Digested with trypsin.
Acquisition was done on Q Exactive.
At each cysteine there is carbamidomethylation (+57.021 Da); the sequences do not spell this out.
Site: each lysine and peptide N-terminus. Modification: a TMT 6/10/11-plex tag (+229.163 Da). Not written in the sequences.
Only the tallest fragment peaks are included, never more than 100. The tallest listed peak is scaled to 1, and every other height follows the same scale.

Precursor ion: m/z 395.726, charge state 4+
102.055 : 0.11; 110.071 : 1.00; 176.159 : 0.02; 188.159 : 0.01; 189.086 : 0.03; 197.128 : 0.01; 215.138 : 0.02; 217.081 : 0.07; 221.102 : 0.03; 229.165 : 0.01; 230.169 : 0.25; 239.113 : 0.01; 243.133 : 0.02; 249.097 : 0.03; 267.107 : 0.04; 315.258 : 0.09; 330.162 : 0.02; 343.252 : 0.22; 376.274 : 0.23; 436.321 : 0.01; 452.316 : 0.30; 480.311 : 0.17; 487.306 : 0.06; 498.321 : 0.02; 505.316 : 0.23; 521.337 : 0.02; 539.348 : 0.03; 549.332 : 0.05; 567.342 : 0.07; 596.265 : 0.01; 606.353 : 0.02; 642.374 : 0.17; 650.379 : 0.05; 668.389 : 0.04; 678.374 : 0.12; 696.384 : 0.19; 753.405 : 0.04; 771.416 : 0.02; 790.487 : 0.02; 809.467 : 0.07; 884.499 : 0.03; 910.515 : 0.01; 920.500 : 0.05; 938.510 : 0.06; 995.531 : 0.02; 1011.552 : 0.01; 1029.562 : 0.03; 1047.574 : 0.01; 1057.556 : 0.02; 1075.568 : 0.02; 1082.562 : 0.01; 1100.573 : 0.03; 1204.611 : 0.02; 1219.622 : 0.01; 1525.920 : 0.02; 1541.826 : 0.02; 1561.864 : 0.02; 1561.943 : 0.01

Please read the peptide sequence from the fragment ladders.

Precursor m/z 395.726 at 4+ works out to 1578.875 Da neutral mass.

y series from the C-terminal end, starting value H2O + H+ (19.018):
y1 376.274: +357.256 = K(+229.16)
y2 505.316: +129.042 = E
y3 642.374: +137.058 = H
y4 771.416: +129.042 = E
y5 884.499: +113.083 = L/I
y7 1100.573: +216.074 = a gap (could be D + T, or E + S, in either order)
MH+ - last y ion: 479.31 = a gap (could be H + L/I, after taking off the terminal +229.16, in either order)

Start at 1.007 (a proton) and follow the b series from the N-terminus:
b1 343.252: +342.245 = L/I with the terminal +229.16
b2 480.311: +137.059 = H
b3 567.342: +87.031 = S
b4 696.384: +129.042 = E
b5 809.467: +113.083 = L/I
b6 938.510: +129.043 = E
b7 1075.568: +137.058 = H
b8 1204.611: +129.043 = E
Final b -> MH+ less water: 357.26 = K(+229.16)

The match is the peptide LHSELEHEK. Its calculated mass is 1578.877 Da. Telling L from I takes more than these masses.

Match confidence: 99%
Assigned peaks: imm. H 110.071; a2 452.316; tag ion 230.169; y2 505.316; y1 376.274; b1 343.252; b4 696.384; y3 642.374; b2 480.311; b4-H2O 678.374; imm. E 102.055; a1 315.258; b3 567.342; b5 809.467; internal SE 217.081; y2-H2O 487.306; b6 938.510; b3-H2O 549.332; b6-H2O 920.500; y4-H2O 753.405; internal EH 267.107; a4 668.389; internal EH-H2O 249.097; a3 539.348; internal SE-CO 189.086; y7 1100.573; y5 884.499; internal EL-CO 215.138; b7-H2O 1057.556; internal EL 243.133; y6-H2O 995.531; y4 771.416; b8 1204.611; b7 1075.568; internal SEL 330.162; internal EH-CO 239.113; a7 1047.574; a6 910.515; y8-H2O 1219.622; y7-H2O 1082.562